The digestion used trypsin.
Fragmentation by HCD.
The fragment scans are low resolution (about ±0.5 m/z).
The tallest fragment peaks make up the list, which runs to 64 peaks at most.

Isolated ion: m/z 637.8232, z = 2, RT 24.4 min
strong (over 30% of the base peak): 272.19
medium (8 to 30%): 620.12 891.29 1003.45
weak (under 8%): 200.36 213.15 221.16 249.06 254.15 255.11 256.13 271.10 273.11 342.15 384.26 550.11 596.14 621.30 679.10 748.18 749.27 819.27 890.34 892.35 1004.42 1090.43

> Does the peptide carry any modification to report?
Modifications to report: none.

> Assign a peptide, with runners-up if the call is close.
LAAKPDEYDPR
Certainty: confident, 99%
Not ruled out: none

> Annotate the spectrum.
m/z 272.19: y2
m/z 550.11: y4
m/z 891.29: y7
m/z 256.13: b3
m/z 384.26: b4
m/z 1003.45: b9
m/z 254.15: y2-H2O
m/z 255.11: y2-NH3
m/z 892.35: y7 13C
m/z 1004.42: b9 13C